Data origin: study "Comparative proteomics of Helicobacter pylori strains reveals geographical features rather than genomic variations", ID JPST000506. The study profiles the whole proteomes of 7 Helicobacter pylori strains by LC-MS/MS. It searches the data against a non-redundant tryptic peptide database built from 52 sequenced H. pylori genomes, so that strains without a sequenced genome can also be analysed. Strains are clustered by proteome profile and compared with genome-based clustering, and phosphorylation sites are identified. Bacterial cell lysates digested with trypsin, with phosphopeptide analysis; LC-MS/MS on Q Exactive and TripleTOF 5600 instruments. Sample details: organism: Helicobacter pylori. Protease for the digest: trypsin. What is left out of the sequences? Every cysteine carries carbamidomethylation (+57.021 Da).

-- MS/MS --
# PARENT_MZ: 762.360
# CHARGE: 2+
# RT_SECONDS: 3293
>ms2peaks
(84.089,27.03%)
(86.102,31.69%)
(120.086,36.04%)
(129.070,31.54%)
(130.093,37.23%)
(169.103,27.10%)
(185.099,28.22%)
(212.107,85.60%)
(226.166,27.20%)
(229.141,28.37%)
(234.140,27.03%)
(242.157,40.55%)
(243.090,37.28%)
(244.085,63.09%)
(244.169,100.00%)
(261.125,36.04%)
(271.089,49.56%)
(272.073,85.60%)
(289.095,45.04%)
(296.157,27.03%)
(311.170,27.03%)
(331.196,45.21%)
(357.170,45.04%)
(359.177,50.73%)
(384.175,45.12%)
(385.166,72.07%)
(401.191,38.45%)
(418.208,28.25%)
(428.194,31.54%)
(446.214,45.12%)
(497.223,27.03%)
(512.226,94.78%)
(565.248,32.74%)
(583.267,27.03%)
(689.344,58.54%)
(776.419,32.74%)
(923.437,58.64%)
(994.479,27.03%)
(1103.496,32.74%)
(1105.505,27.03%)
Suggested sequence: QCLQAFSPNFSPK (prob. 0.99)
PTMs: only the fixed ones
Molecular formula: C68H102N18O20S
Share of listed intensity explained: 45%
Bonds covered: 7 of 12
From protein: DNA translocase FtsK (ftsK, O25722)
Organism: Helicobacter pylori
Measured neutral mass: 1522.705 Da
Stretches of unproven order: Q1-C2, L3-Q4, P8-F10, P12-K13
Interpreted peaks: 244.169 -> y2, 331.196 -> y3, 689.344 -> y6, 776.419 -> y7, 923.437 -> y8, 994.479 -> y9, 289.095 -> b2, 1105.505 -> y10-NH3, 271.089 -> b2-H2O, 272.073 -> b2-NH3, 384.175 -> b3-H2O, 385.166 -> b3-NH3, 512.226 -> b4-H2O, 583.267 -> b5-H2O